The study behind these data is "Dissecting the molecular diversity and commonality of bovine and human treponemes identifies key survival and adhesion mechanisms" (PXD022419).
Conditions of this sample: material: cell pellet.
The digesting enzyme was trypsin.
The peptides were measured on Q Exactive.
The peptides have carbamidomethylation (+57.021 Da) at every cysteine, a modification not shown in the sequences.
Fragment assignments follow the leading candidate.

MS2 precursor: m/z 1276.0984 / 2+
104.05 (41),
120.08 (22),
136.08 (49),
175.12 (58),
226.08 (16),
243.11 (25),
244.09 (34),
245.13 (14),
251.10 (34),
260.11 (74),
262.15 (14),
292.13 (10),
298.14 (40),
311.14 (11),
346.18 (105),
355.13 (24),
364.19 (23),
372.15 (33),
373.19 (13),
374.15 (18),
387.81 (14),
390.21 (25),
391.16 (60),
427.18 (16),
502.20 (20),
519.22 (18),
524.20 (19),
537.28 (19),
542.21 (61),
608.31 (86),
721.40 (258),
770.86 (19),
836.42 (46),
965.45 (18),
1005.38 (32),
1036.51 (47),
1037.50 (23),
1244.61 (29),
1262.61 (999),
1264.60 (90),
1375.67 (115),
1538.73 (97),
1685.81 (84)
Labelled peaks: 175.12 y1, 262.15 y2, 390.21 y3, 537.28 y4, 608.31 y5, 721.40 y6, 836.42 y7, 1036.51 y9, 1262.61 y11, 1375.67 y12, 1538.73 y13, 1685.81 y14, 251.10 b2, 364.19 b3, 245.13 y2-NH3, 373.19 y3-NH3, 1244.61 y11-H2O, 346.18 b3-H2O, 226.08 int(NE-H2O), 243.11 int(QN), 244.09 int(NE), 260.11 int(MQ), 298.14 int(PEA), 311.14 int(FY), 372.15 int(QNE), 374.15 int(MQN), 391.16 int(NEF), 427.18 int(PEAE), 519.22 int(QNEF), 542.21 int(PEAED), 104.05 M immonium, 120.08 F immonium, 136.08 Y immonium
Leading candidate: YSIMQNEFYIPEAEDIAFQSR, high
Monoisotopic mass: 2550.1737 Da
Intensity explained: 91%
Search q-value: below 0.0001
Neutral mass: 2550.182 Da